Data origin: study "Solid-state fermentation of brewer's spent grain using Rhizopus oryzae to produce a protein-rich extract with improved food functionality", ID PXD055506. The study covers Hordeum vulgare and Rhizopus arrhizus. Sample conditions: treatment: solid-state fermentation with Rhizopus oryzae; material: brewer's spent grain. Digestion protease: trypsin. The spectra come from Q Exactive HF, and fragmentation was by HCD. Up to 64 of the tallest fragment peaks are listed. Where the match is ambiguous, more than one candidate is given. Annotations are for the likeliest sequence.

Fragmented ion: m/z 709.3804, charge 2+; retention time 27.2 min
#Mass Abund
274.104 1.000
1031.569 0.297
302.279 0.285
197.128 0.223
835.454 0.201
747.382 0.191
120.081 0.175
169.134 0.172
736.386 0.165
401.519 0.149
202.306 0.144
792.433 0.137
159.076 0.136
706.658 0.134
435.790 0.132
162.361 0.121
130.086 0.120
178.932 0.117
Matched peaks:
- b3+, 274.104
- y11+, 1031.569
- internal PV, 197.128
- y9+, 835.454
- internal PV-CO, 169.134
- y8+, 736.386
- b2+, 159.076
- y1-NH3+, 130.086
Rank 1: TGDLPVVSGSTGISK - probable, 90%
Modifications: none
Theoretical neutral mass: 1416.7460 Da
Precursor mass error: +0.2 ppm
Explained intensity: 59%
Bond coverage: 5 of 14
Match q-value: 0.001
Residues the ladder does not order: T1-G2, P5-V6, S8-K15